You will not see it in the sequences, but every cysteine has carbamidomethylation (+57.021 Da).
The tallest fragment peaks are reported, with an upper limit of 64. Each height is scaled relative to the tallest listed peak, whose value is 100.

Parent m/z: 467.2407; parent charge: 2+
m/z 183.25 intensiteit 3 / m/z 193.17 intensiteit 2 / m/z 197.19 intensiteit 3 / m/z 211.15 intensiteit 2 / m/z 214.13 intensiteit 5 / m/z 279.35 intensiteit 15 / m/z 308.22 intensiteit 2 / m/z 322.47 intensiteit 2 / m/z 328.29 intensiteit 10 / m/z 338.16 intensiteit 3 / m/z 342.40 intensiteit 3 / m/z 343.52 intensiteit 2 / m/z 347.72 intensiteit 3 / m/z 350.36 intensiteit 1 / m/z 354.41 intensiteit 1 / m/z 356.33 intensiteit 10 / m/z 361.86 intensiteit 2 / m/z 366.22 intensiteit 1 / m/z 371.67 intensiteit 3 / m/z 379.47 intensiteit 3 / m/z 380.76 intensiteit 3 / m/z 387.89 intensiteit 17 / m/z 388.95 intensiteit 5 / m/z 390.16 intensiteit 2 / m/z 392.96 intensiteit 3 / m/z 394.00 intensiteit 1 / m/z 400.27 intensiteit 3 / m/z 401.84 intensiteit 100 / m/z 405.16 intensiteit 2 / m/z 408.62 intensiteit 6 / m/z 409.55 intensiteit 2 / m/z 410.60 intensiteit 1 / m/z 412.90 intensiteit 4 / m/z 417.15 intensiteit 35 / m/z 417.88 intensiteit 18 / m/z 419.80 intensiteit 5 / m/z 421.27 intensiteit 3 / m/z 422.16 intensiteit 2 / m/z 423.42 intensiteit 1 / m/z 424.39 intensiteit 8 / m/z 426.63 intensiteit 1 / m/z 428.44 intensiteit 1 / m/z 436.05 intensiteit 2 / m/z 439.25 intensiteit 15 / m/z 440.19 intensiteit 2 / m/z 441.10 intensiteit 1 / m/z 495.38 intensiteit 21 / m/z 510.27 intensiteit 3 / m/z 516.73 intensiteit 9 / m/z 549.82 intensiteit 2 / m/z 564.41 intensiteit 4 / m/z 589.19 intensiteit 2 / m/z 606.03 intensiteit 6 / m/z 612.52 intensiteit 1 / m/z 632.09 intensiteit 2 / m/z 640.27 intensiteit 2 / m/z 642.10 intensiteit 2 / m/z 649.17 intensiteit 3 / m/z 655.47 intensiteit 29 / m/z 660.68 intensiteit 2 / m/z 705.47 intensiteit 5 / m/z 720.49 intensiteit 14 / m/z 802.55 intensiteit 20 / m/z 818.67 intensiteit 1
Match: GRPLACFL
Estimated confidence: 0.98
Formula: C42H68N12O10S
Theoretical neutral mass: 932.4902 Da
Mass error: -25.0 ppm
Matched intensity: 55%
Bond coverage: 5 of 7
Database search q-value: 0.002
From protein: Galectin-10 (CLC, Q05315)
Position in protein: 24-31
Species: Homo sapiens
Peptide ends: one end was not made by the enzyme
Residues whose order the peaks leave open: G1-R2, P3-L4
Labelled peaks:
| m/z | ion |
|---|---|
| 197.19 | b2-17 |
| 214.13 | b2 |
| 279.35 | y2 |
| 328.29 | b6(2+) |
| 401.84 | b7(2+) |
| 421.27 | y3-18 |
| 424.39 | b4 |
| 439.25 | y3 |
| 440.19 | y3+i |
| 495.38 | b5 |
| 510.27 | y4 |
| 655.47 | b6 |
| 720.49 | y6 |
| 802.55 | b7 |

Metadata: Organism(s): Homo sapiens. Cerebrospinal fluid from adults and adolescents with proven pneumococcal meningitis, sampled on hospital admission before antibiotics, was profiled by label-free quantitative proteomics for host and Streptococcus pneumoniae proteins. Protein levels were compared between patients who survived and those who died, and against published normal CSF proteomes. Recorded for this sample: material: cerebrospinal fluid; clinical group: pneumococcal meningitis; time: hospital admission, before antibiotics. Protein digestion was performed with trypsin. Mass spectrometer: LTQ Orbitrap. Fragmentation method: CID. Fragment masses are of low resolution, good to about 0.5 m/z.